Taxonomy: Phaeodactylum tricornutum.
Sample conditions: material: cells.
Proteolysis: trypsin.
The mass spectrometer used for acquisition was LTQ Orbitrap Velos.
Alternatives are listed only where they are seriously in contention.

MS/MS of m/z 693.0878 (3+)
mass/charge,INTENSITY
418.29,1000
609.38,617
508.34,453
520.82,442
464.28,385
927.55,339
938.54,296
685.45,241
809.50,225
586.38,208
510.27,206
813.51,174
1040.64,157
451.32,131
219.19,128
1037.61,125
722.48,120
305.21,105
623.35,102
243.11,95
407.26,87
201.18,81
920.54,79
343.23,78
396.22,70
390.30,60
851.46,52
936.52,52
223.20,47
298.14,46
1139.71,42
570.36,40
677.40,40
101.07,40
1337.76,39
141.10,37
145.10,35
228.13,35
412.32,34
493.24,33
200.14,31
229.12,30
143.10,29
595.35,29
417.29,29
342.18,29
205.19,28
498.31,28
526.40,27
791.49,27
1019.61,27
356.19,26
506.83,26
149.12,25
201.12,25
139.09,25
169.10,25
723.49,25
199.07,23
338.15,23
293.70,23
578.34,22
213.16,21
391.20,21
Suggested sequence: (itraq8)-IPAVQNLVESLTGK(itraq8), 99%
Mods: an iTRAQ 8-plex tag on the N-terminus and an iTRAQ 8-plex tag on K14
Calculated monoisotopic mass: 2076.2404 Da
Precursor mass error: +0.6 ppm
Intensity explained: 73%
Protein: Chaperone protein dnaK (dnaK, A0T0H7)
Protein positions: 341-354
Precursor neutral mass: 2076.242 Da
Residues the ladder does not order: P2-A3
What each peak is: 101.07 imm Q | 141.10 PA-CO internal | 169.10 PA internal | 200.14 VQ-CO internal | 201.12 SL internal | 213.16 LV internal | 228.13 VQ internal | 229.12 VE internal | 243.11 QN internal | 305.21 intact tag | 342.18 VQN internal | 356.19 QNL internal | 390.30 a1 | 396.22 PAVQ internal | 418.29 b1 | 451.32 y1 | 508.34 y2 | 510.27 PAVQN internal | 586.38 b3 | 609.38 y3 | 623.35 PAVQNL internal | 685.45 b4 | 722.48 y4 | 791.49 y5-H2O | 809.50 y5 | 813.51 b5 | 920.54 y6-H2O | 927.55 b6 | 938.54 y6 | 1019.61 y7-H2O | 1037.61 y7 | 1040.64 b7 | 1139.71 b8 | 1337.76 b10-H2O